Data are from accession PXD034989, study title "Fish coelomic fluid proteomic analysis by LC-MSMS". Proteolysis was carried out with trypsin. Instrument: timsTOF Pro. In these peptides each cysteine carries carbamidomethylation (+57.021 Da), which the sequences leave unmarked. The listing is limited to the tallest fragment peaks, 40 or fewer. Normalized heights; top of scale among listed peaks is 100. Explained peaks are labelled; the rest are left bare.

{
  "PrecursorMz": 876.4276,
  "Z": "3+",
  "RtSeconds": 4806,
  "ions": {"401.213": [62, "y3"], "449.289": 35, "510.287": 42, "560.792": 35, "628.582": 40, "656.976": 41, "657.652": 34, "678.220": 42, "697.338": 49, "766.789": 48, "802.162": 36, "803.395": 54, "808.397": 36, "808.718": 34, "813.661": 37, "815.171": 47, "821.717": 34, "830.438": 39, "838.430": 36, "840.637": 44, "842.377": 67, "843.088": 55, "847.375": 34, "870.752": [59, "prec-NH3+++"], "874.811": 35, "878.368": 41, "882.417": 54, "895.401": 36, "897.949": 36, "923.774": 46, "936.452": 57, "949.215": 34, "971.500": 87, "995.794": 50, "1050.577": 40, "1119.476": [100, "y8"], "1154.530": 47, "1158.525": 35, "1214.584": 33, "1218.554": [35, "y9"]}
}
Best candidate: QISPM(+15.99)GLVQPAAAEVYDYYNPER, 0.60; or something unlisted, 0.40
Precursor neutral mass: 2626.261 Da